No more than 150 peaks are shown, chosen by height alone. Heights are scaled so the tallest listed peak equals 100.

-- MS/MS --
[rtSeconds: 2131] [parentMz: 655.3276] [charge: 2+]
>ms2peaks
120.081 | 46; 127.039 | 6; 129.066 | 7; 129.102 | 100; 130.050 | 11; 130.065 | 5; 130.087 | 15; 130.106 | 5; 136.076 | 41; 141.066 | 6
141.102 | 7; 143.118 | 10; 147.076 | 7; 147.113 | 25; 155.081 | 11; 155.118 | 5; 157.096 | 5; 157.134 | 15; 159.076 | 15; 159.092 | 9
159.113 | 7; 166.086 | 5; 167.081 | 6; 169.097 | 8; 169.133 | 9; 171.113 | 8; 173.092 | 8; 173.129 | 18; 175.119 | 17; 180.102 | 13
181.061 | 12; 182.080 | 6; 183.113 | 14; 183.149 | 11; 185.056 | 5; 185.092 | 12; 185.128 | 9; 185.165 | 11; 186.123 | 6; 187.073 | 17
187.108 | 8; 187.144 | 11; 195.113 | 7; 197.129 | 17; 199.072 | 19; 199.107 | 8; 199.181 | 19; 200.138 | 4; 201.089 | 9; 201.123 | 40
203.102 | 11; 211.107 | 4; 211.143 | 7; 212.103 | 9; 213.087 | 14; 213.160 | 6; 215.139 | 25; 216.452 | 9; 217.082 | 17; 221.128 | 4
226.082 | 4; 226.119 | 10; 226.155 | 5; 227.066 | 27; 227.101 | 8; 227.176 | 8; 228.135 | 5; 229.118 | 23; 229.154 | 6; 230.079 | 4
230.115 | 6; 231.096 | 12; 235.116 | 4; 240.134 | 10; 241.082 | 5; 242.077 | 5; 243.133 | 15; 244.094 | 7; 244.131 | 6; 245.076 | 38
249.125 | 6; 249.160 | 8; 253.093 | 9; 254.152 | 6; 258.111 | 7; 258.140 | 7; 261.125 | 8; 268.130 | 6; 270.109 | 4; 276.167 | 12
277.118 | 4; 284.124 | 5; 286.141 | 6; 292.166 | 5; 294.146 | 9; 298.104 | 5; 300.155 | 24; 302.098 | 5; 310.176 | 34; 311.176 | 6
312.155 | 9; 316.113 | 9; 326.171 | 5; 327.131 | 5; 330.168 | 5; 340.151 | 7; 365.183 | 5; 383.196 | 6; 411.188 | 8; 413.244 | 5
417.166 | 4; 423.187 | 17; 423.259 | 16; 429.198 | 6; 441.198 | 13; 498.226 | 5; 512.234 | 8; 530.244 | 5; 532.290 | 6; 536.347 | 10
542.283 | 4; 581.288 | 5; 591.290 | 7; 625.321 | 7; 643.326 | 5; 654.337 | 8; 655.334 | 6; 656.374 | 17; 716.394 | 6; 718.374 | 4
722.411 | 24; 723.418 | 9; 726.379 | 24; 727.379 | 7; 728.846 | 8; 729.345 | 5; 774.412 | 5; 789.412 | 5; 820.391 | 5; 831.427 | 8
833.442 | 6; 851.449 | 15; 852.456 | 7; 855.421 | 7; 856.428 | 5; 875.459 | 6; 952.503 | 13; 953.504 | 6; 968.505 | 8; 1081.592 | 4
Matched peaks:
  129.10 y1-H2O
  130.09 y1-NH3
  136.08 Imm-Y
  147.11 y1
  217.08 a2
  227.07 b2-H2O
  245.08 b2
  292.17 y2-H2O
  298.10 int(EGE-H2O)
  300.16 int(GEL)
  310.18 y2
  316.11 int(EGE)
  330.17 a3
  340.15 b3-H2O
  423.26 y3
  429.20 int(EGEL)
  441.20 b4-H2O
  536.35 y4
  655.33 precursor^2
  722.41 y6
  723.42 y6 13C
  833.44 y7-H2O
  851.45 y7
  852.46 y7 13C
  952.50 y8
  953.50 y8 13C
Top hit: EDLTEGELLYK - 0.99
Elemental formula: C58H92N12O22 | Precursor error: -3.3 ppm | Backbone bonds with an ion: 8 of 10 | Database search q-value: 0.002 | Observed mass: 1308.641 Da | Cleavage: one end was not made by the enzyme

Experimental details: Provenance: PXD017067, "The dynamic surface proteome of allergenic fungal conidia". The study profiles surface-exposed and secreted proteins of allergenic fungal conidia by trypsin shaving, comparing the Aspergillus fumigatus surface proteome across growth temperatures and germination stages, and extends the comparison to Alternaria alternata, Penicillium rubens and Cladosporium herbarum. Recorded for this sample: organism: Alternaria alternata; material: resting conidia. Peptides were produced with trypsin as the protease. Measurements were performed with Q Exactive as the instrument.